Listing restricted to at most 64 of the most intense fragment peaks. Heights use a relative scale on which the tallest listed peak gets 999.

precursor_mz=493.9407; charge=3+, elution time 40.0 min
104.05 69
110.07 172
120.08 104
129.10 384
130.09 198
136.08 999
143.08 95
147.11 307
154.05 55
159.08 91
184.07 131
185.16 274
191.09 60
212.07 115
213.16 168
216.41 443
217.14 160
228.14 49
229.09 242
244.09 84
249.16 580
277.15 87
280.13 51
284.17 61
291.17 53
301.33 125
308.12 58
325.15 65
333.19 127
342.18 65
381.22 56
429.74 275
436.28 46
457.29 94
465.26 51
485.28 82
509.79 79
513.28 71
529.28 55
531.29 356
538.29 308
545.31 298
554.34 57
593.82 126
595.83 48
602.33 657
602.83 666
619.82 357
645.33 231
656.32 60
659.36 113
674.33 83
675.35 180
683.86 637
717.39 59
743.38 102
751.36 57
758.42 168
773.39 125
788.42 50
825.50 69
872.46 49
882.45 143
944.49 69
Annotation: 147.11 -> y1, 457.29 -> y4, 602.33 -> y10^2, 683.86 -> y11^2, 277.15 -> b2, 129.10 -> y1-18, 130.09 -> y1-17, 593.82 -> y10-17^2, 675.35 -> y11-17^2, 249.16 -> a2, 120.08 -> imm(F), 136.08 -> imm(Y)
Best candidate: IYNSFRELPGRK, probability 0.90
Calculated monoisotopic mass: 1478.7994 Da
Backbone bonds with an ion: 4 of 11
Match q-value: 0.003
Taxon: Mus musculus
Measured neutral mass: 1478.800 Da
Order taken from the database: N3-L8, P9-R11
Likely also present: NNLNPTWK, charge 2, m/z 493.76; its peaks: 229.09 -> b2, 333.19 -> y2, 342.18 -> b3, 531.29 -> y4, 645.33 -> y5, 758.42 -> y6, 872.46 -> y7

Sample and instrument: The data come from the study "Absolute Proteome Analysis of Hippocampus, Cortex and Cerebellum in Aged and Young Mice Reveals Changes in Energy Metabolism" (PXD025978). This one is from Mus musculus. Experimental condition: strain: C57BL/10J; extract: SDS lysate, MED FASP LysC and trypsin digest. Protease for the digest: trypsin. Setup: Q Exactive HF, HCD.